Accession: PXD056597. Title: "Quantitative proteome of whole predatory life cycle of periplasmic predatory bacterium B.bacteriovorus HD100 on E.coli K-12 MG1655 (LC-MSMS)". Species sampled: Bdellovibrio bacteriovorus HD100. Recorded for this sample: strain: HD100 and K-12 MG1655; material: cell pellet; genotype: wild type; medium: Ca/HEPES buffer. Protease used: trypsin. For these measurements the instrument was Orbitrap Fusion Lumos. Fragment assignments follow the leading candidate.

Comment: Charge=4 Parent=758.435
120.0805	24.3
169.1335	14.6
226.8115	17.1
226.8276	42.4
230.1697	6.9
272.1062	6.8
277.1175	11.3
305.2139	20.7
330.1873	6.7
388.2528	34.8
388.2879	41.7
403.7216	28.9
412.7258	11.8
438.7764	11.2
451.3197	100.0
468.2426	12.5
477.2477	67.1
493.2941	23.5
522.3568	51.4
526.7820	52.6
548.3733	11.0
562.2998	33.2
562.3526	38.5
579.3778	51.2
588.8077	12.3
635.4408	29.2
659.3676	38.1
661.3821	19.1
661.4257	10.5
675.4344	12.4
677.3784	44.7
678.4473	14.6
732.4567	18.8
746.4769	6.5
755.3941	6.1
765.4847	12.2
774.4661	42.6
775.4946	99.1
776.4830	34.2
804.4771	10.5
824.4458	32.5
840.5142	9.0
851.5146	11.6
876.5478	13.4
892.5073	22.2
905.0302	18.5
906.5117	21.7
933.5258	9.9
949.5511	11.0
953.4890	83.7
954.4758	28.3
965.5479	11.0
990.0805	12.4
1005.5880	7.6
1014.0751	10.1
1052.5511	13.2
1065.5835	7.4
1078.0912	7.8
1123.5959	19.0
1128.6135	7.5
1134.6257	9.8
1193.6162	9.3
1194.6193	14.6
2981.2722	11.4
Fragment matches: y1 451.3197, y2 579.3778, y3 678.4473, y4 775.4946, y4++ 388.2528, y5 876.5478, y5++ 438.7764, y6 1005.5880, y7 1134.6257, y9++ 840.5142, y10++ 905.0302, y12++ 990.0805, b2 493.2941, b4 677.3784, b5 824.4458, b6 953.4890, b7 1052.5511, b8 1123.5959, b11++ 892.5073, b14++ 1078.0912, b15++ 1128.6135, y3-NH3 661.4257, b4-H2O 659.3676, a3 562.3526, int(FE) 277.1175, int(EK(tmtpro)I) 675.4344, int(AVEK(tmtpro)) 732.4567, int(EK(tmtpro)IE) 804.4771, immonium F 120.0805, tag ion 305.2139
Best candidate: (tmtpro)-TSPSFEVAVEK(tmtpro)IEETPVQK(tmtpro)
Match confidence: almost certain, 99%
Runners-up: none
Modifications: a TMTpro tag on the N-terminus, a TMTpro tag on K11 and a TMTpro tag on K19; Monoisotopic mass: 3029.7107 Da; Share of listed intensity explained: 54%; Bond coverage: 16 of 18; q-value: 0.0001; Taxon: Bdellovibrio bacteriovorus; Measured neutral mass: 3029.711 Da
Looks chimeric with: (tmtpro)-GELGIMGTELNSELAK(tmtpro)/3 at m/z 757.42, with y2 522.3568, y3 635.4408, b4 661.3821, b5 774.4661, y5 851.5146